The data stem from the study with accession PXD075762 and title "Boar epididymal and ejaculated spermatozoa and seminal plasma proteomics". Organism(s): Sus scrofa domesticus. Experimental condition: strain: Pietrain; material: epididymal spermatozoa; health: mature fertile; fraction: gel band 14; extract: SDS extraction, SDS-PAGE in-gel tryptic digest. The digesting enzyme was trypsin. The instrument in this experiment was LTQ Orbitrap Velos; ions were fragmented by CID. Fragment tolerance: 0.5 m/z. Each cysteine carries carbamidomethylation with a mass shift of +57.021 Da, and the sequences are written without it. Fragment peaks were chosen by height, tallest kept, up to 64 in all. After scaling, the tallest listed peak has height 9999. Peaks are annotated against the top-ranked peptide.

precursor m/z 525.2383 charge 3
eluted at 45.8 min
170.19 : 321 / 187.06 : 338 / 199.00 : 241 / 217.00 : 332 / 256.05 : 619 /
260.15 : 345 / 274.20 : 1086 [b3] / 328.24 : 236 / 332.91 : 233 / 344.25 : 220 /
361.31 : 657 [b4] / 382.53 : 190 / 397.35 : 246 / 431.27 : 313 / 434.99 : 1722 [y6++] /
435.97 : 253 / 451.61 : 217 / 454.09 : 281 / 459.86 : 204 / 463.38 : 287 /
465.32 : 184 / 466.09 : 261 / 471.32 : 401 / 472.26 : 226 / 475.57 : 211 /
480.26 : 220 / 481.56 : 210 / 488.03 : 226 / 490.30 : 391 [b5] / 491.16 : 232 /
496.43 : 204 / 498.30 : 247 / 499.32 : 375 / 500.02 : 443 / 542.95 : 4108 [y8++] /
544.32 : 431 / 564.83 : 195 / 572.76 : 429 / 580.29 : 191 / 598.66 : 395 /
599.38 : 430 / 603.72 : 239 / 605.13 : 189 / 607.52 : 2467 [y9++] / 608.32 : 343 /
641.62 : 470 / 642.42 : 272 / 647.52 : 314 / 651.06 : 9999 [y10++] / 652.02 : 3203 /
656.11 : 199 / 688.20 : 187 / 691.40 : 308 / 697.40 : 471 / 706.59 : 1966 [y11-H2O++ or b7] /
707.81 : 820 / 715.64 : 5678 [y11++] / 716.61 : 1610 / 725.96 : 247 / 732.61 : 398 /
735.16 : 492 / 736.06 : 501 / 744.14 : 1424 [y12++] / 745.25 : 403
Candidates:
1. SGESESEGFFWRR | 99%
Chemical formula: C69H96N20O23
Bond coverage: 6 of 12
Neutral mass: 1572.693 Da
Order not shown by the fragments: S6-E7, G8-R13